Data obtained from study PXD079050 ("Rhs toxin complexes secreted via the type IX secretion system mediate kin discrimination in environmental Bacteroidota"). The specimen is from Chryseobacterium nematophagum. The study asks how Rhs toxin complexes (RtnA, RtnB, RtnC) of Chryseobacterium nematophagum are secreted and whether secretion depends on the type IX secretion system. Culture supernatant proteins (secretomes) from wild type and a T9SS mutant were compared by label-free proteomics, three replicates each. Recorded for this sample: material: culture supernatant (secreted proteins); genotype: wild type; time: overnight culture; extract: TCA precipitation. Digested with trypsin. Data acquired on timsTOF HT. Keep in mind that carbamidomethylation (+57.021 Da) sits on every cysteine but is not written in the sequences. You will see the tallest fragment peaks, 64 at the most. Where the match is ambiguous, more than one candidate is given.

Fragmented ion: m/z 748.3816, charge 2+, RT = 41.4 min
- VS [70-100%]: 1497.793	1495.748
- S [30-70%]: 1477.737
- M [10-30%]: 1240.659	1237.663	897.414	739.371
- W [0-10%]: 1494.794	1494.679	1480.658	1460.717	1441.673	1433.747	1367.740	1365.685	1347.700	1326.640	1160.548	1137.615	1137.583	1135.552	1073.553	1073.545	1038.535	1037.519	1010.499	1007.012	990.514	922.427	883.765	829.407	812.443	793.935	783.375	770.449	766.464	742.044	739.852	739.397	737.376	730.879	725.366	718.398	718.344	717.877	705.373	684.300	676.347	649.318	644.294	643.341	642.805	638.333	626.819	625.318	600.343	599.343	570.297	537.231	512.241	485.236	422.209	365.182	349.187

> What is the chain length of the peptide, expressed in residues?
13 amino acid residues.

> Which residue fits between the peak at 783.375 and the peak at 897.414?
That is a gap of 114.039, so it matches asparagine (N) (residue mass 114.043).

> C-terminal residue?
The residue is lysine (K).

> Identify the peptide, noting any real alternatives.
EEVKINVFDMSGK (almost certain)

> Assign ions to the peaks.
422.209 → y4
537.231 → y5
599.343 → b5
684.300 → y6
739.371 → precursor-18^2
739.852 → precursor-17^2
783.375 → y7
812.443 → b7
897.414 → y8
1010.499 → y9
1237.663 → y11
1495.748 → precursor

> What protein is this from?
T9SS C-terminal target domain-containing protein (D1631_04230, A0A3M7TG58), residues 800 to 812; number of other genes with the same peptide: 1.